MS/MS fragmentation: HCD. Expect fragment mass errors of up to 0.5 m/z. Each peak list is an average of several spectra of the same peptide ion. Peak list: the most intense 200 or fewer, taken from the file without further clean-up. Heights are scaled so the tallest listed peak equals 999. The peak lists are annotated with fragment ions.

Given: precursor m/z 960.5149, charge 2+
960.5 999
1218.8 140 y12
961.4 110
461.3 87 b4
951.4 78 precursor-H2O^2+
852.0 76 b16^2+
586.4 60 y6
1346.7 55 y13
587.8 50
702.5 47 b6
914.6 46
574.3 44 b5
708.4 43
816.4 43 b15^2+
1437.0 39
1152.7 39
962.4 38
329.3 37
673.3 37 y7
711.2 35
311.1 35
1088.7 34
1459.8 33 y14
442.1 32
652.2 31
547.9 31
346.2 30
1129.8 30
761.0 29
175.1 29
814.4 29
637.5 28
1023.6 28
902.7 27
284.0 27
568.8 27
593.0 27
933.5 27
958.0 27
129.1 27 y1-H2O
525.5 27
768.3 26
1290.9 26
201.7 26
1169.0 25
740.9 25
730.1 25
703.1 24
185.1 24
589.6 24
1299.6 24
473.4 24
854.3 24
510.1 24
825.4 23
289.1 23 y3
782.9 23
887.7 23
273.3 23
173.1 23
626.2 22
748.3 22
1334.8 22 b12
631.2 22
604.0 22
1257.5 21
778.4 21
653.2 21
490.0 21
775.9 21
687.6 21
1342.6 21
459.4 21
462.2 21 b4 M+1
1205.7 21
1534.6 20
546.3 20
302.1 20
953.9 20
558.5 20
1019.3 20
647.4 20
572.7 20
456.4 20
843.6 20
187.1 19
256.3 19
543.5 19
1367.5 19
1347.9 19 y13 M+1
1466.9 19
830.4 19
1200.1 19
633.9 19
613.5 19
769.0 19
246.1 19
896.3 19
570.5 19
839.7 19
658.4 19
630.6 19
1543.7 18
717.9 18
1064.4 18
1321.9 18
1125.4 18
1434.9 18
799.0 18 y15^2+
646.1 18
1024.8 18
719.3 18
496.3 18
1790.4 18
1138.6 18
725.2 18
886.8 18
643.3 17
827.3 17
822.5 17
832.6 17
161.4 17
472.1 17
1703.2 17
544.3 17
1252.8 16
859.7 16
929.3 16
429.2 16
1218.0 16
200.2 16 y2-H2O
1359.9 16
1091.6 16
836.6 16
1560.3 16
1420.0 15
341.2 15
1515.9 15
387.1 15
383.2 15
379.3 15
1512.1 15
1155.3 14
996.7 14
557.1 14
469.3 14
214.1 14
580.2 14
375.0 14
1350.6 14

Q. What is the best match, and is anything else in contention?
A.
#1 Q[-17.0265]LVHLKPADVYSPEAAAK (prob. 98%)

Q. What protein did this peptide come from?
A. Aerobic respiration control sensor protein ArcB (arcB, P0AEC3), residues 194 to 211.

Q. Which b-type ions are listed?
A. b4, b5, b6, b12, b15 and b16.

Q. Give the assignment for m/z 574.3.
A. The peak at m/z 574.3 is b5: the first 5 residues (QLVHL), charge 1+.

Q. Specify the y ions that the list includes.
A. y3, y6, y7, y12, y13, y14 and y15.